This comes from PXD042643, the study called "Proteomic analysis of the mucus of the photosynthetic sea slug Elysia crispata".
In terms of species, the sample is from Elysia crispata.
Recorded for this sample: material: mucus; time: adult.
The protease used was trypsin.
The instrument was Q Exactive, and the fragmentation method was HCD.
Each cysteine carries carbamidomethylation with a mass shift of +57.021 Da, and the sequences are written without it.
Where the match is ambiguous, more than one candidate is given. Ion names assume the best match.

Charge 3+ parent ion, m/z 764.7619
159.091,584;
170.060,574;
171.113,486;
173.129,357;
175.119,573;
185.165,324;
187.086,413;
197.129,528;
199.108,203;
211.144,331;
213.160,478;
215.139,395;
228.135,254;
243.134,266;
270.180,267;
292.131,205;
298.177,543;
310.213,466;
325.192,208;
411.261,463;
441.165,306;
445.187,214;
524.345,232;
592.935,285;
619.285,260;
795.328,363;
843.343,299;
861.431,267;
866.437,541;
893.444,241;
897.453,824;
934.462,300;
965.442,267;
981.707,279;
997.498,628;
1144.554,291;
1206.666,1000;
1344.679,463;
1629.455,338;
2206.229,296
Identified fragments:
  175.12 y1+ +R
  897.45 y8+
  1206.67 y11+ +PIV
  199.11 b2+ +TP
  298.18 b3+ +V
  411.26 b4+ +L
  524.35 b5+ +L
  171.11 a2+
  270.18 a3+
  292.13 internal YAG
  310.21 internal PVL
Interpretation: TPVLLVAYAGTPIVGHVDNLSR
How sure: 0.90
Lower-ranked matches: none
Chemical formula: C104H170N28O30; Theoretical neutral mass: 2291.2638 Da; Backbone bonds with an ion: 7 of 21; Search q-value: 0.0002; Source protein: Pyridoxal-dependent decarboxylase domain-containing protein 1 (RRG08_027807, A0AAE1D639); Species: Elysia crispata; Observed mass: 2291.264 Da